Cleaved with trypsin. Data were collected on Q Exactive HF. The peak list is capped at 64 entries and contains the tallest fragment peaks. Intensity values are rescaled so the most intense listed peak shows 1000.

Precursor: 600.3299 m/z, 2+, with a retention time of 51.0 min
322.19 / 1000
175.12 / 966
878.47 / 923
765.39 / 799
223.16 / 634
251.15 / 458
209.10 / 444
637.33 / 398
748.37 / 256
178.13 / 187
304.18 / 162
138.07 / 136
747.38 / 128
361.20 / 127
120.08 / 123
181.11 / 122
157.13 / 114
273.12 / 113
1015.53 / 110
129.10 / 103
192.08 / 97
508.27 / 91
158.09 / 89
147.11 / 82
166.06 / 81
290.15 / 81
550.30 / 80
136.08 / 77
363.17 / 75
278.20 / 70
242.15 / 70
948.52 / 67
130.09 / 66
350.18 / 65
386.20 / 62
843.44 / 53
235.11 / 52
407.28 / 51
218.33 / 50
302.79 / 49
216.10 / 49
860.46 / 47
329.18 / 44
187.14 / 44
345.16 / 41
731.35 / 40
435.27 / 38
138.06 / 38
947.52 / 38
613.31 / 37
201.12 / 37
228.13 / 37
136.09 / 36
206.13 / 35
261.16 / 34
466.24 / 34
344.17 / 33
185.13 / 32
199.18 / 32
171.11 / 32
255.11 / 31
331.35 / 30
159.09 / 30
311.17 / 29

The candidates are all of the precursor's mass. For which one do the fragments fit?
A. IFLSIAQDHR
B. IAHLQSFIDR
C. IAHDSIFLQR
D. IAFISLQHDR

B = IAHLQSFIDR.

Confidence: 0.99
Assigned peaks: 175.12 (y_1), 290.15 (y_2), 550.30 (y_4), 637.33 (y_5), 765.39 (y_6), 878.47 (y_7), 1015.53 (y_8), 508.27 (y_8^2+), 185.13 (b_2), 322.19 (b_3), 435.27 (b_4), 158.09 (y_1-NH3), 273.12 (y_2-NH3), 386.20 (y_3-NH3), 747.38 (y_6-H2O), 748.37 (y_6-NH3), 860.46 (y_7-H2O), 304.18 (b_3-H2O), 157.13 (a_2), 181.11 (internal-AH-CO), 209.10 (internal-AH), 216.10 (internal-QS), 223.16 (internal-HL-CO), 235.11 (internal-SF), 242.15 (internal-LQ), 251.15 (internal-HL), 261.16 (internal-FI), 311.17 (internal-LQS-H2O), 329.18 (internal-LQS), 345.16 (internal-QSF-H2O), 363.17 (internal-QSF), 466.24 (internal-HLQS), 120.08 (immonium F)